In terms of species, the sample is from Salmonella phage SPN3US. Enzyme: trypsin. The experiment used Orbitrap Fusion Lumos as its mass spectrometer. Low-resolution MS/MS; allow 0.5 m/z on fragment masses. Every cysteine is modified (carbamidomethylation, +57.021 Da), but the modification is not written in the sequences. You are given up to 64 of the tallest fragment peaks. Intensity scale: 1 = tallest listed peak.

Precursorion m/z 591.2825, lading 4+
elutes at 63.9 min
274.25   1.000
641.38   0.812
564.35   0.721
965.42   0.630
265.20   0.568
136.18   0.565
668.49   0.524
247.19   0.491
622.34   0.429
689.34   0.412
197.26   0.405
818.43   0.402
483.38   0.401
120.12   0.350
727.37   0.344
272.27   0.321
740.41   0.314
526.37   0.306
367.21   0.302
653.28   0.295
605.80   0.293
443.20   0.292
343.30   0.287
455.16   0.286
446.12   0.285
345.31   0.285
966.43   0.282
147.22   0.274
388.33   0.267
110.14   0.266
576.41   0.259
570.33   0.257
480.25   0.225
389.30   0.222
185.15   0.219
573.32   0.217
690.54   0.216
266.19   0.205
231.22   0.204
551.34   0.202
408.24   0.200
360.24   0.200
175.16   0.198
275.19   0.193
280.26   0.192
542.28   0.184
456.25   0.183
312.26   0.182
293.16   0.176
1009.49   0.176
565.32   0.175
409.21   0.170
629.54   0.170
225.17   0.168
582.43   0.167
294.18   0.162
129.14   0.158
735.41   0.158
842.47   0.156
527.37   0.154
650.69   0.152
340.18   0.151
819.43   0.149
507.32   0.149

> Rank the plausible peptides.
1) EYIAAHQVDPSSVFEYHDVR: 0.99

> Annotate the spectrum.
175.16 (y1); 274.25 (y2); 389.30 (y3); 526.37 (y4); 689.34 (y5); 345.31 (y5^2+); 818.43 (y6); 965.42 (y7); 483.38 (y7^2+); 576.41 (y9^2+); 668.49 (y11^2+); 293.16 (b2); 343.30 (b6^2+); 1009.49 (b9-18); 265.20 (a2); 110.14 (immonium H); 120.12 (immonium F); 136.18 (immonium Y); 690.54 (y5 isotope); 819.43 (y6 isotope); 966.43 (y7 isotope)

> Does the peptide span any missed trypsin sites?
No missed sites.

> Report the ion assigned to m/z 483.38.
Ion: y7^2+. m/z: 483.38. Corresponds to the last 7 residues (FEYHDVR), charge 2+.

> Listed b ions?
b2 and b6.

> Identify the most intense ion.
The identity of the m/z 274.25 peak is y2: the last 2 residues (VR), charge 1+.